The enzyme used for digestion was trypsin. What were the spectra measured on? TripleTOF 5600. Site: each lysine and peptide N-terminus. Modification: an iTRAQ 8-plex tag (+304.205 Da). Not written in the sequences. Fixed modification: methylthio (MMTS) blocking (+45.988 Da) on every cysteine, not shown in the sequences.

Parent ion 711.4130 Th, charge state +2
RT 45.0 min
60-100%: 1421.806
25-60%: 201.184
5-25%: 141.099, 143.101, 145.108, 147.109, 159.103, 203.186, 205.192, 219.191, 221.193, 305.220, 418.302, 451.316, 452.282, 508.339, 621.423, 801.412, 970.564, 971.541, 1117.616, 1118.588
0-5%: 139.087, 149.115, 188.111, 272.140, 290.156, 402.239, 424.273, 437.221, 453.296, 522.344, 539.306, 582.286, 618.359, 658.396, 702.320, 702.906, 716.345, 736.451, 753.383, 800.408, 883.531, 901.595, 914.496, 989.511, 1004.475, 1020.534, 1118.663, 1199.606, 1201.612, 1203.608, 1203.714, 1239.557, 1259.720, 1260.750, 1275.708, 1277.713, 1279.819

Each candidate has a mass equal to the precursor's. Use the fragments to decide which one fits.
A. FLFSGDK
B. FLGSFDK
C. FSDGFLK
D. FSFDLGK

Selected: D, FSFDLGK. The b and y ion matches total 3 for A, 3 for B, 5 for C and 10 for D.

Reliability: confident, 99%
Labelled peaks: 451.32: y1, 452.28: b1, 508.34: y2, 539.31: b2, 621.42: y3, 658.40: a3, 702.91: prec-NH3^2, 736.45: y4, 801.41: b4, 883.53: y5, 914.50: b5, 970.56: y6